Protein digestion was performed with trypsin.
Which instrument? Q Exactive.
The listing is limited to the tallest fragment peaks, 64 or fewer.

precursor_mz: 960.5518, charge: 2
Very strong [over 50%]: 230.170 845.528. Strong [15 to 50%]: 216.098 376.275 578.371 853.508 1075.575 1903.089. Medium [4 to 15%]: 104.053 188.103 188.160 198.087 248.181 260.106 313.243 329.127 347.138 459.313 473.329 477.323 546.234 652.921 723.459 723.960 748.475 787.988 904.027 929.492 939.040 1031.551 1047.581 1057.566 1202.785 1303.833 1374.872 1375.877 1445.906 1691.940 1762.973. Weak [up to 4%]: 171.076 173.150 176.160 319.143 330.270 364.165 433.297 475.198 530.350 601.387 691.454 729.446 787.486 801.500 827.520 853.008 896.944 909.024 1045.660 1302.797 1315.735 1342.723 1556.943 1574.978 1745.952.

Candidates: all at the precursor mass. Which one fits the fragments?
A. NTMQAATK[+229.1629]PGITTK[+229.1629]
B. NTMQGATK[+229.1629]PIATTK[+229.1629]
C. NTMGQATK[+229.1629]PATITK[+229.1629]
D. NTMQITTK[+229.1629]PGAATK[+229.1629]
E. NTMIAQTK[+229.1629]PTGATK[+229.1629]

NTMQAATK[+229.1629]PGITTK[+229.1629], labeled A. Compare the matched b and y ions: 19 for A, 11 for B, 7 for C, 9 for D and 7 for E.

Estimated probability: 0.99
Fragment matches:
y1+	376.275
y2+	477.323
y3+	578.371
y4+	691.454
y5+	748.475
y6+	845.528
y7+	1202.785
y8+	1303.833
y9+	1374.872
y10+	1445.906
y10++	723.459
y11++	787.486
y12++	853.008
b2+	216.098
b3+	347.138
b4+	475.198
b5+	546.234
b8+	1075.575
b11+	1342.723
y2-H2O+	459.313
y6-H2O+	827.520
y11-NH3+	1556.943
b2-H2O+	198.087
b3-H2O+	329.127
b8-H2O+	1057.566
a2+	188.103
a3+	319.143
a8+	1047.581
int(MQ)	260.106
int(ATK[+229.1629])	530.350
int(AATK[+229.1629])	601.387
immonium M	104.053
intact tag	230.170
y9+ isotope	1375.877